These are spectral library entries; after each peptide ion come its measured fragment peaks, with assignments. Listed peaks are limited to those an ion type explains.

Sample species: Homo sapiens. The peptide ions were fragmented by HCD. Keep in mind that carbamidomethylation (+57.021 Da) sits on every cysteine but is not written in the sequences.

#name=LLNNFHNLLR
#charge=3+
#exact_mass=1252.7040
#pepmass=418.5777
M/Z  Height  assignment
110.072  21  imm(H)
120.082  36  imm(F)
175.120  42  y1
199.182  100  a2
227.177  17  b2
228.136  18  int LN
229.095  33  int NN
288.205  18  y2
326.700  28  y5++
342.179  9  int LNN
376.164  11  int NNF
400.235  23  y6++
401.288  18  y3
448.745  6  y7-NH3++
457.257  29  y7++
505.766  47  y8-NH3++
513.222  5  int NNFH
514.279  81  y8++
515.338  68  y4
562.309  19  y9-NH3++
570.821  57  y9++
652.394  97  y5
799.461  43  y6
913.506  22  y7
$$$$
ID confidence: 99%

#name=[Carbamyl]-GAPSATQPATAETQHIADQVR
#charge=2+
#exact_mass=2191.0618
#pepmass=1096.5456
M/Z  Height  assignment
175.120  11  y1
185.093  6  int PS
238.120  13  int APS-H2O
256.130  7  int APS
269.125  7  b3
338.147  8  b4-H2O
357.178  14  int PSAT
402.248  16  y3
409.185  23  b5-H2O
427.196  6  b5
485.238  26  int PSATQ
510.233  13  b6-H2O
517.275  5  y4
528.243  8  b6
588.313  17  y5
701.399  8  y6
768.896  31  y14++
824.415  14  y15-NH3++
838.456  12  y7
883.455  6  y16++
883.950  7  y16++ isotope
1002.503  8  y19-NH3++
1011.010  29  y19++
1046.528  9  y20++
1067.562  11  y9
1087.543  7  precursor-H2O++
1088.033  14  precursor-NH3++
1196.608  10  y10
1267.644  15  y11
1368.693  11  y12
1439.739  7  y13
1536.784  100  y14
1664.854  7  y15
1765.894  10  y16
$$$$
ID confidence: 99%

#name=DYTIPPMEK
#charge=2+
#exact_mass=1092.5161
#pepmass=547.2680
M/Z  Height  assignment
129.103  5  y1-H2O
130.087  2  y1-NH3
136.077  12  imm(Y)
147.114  2  y1
201.106  2  int PM-CO
229.101  2  int PM
251.104  76  a2
258.146  4  y2-H2O
261.090  3  b2-H2O
279.099  21  b2
301.155  5  y5++
326.154  2  int PPM
358.144  5  int PME
362.137  45  b3-H2O
380.147  14  b3
407.198  5  y3
455.198  12  int PPME
504.252  18  y4
583.295  17  y5-H2O
601.304  100  y5
714.387  8  y6
815.432  5  y7
$$$$
ID confidence: 99%